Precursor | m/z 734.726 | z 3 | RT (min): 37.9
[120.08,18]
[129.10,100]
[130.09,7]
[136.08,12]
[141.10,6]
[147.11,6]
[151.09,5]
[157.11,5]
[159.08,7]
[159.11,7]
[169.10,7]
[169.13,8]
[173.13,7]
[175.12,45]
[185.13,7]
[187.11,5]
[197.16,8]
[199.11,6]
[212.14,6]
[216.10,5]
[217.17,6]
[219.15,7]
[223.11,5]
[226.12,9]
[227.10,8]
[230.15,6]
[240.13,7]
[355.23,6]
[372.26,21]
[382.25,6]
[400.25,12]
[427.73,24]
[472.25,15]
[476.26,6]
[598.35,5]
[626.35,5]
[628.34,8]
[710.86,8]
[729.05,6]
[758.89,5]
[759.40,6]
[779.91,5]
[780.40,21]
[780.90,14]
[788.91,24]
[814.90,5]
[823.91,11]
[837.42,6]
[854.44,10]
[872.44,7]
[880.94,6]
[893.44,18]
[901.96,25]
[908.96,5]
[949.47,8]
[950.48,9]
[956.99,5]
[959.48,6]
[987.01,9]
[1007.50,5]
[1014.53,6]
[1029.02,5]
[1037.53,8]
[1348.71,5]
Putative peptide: KTGLPEPPTRAAEPERPAER
Chance of being right: 90%
Lower-ranked matches: n/a
Modified residues: none
Calculated monoisotopic mass: 2201.1553 Da
Matched intensity: 50%
From protein: Eukaryotic translation initiation factor 3 subunit A (TIF32, A0AAN4TEY9)
Neutral mass: 2201.156 Da
Order not fixed by the main ion series: G3-L4, P5-E6, P7-E13, P14-E15, P17-E19
Identified fragments:
m/z 141.10: internal-PA-CO
m/z 157.11: y1-H2O
m/z 159.08: internal-TG
m/z 169.10: internal-PA
m/z 175.12: y1
m/z 199.11: internal-PT
m/z 212.14: b2-H2O
m/z 227.10: internal-PE
m/z 230.15: b2
m/z 372.26: a4
m/z 382.25: b4-H2O
m/z 400.25: b4
m/z 427.73: y7²⁺
m/z 472.25: y4
m/z 598.35: a6
m/z 626.35: b6
m/z 628.34: y5
m/z 729.05: p-NH3³⁺
m/z 779.91: y14-H2O²⁺
m/z 780.40: y14-NH3²⁺
m/z 788.91: y14²⁺
m/z 837.42: y7-NH3
m/z 854.44: y7
m/z 893.44: y16-NH3²⁺
m/z 901.96: y16²⁺
m/z 987.01: y18²⁺
m/z 1014.53: b19²⁺
m/z 1029.02: y19-NH3²⁺
m/z 1037.53: y19²⁺
m/z 1348.71: b13

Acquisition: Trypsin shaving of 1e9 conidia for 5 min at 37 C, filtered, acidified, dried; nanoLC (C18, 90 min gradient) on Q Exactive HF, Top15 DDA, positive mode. Conditions of this sample: material: conidial surface peptides (trypsin shaving); medium: potato dextrose agar. Protease for the digest: trypsin. What were the spectra measured on? Q Exactive HF.